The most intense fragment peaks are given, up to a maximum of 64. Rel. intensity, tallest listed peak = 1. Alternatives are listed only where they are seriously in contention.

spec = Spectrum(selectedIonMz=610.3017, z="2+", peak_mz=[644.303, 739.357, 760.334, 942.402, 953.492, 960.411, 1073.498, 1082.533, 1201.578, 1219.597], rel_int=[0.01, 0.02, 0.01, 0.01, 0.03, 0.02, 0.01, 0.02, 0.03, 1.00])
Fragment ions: 644.303 b4; 739.357 y6; 942.402 b7-H2O; 953.492 y7; 960.411 b7; 1073.498 b8; 1082.533 y8; 1219.597 precursor
First choice: HEK(+86.04)YDNSLK
Est. probability: 40%
Next best: anything else - 60%
Measured neutral mass: 1218.589 Da

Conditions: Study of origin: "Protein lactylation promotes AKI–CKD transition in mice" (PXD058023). Sample organism: Mus musculus. Sample conditions: material: kidney. Cleaved with trypsin. Source instrument: timsTOF Pro. Peaks come from MaxQuant's processed lists, in which most multiply charged fragments are given as 1+.